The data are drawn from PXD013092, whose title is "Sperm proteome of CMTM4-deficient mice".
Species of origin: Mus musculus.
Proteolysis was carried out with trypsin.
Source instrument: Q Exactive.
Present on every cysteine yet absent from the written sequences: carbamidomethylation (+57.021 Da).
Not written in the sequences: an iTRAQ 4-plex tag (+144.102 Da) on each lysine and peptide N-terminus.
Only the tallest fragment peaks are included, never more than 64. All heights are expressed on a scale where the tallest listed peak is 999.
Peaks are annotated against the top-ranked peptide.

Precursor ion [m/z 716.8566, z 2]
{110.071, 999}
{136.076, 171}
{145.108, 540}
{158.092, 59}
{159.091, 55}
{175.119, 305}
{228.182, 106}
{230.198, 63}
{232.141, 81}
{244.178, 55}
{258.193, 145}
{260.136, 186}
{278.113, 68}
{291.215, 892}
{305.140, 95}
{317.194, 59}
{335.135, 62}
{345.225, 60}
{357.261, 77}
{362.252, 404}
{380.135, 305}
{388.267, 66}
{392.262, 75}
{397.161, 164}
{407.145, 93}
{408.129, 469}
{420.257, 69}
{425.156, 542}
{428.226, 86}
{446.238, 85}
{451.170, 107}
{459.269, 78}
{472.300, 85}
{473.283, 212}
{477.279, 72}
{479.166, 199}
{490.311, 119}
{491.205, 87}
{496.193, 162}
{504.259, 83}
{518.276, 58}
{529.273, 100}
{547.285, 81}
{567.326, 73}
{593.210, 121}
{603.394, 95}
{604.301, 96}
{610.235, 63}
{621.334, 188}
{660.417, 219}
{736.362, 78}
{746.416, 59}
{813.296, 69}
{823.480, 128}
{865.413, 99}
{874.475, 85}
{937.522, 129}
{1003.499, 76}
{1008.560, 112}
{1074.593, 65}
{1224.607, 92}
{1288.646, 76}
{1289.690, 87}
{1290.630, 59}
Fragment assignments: y1 at 291.215, y2 at 420.257, y3 at 477.279, y5 at 621.334, y6 at 736.362, y7 at 865.413, b1 at 258.193, y3-H2O at 459.269, y4-NH3 at 547.285, y5-NH3 at 604.301, a1 at 230.198, immonium Y at 136.076, cleaved tag at 145.108
Candidate: LFYEDGSGEK
Match probability: 90%
Modified residues: only the fixed ones
Formula: C59[13C]6H97N13[15N]2O21
Calculated monoisotopic mass: 1431.7125 Da
Bonds covered: 7 of 9
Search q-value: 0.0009
Species: Mus musculus
Residues whose order the peaks leave open: F2-Y3, G6-S7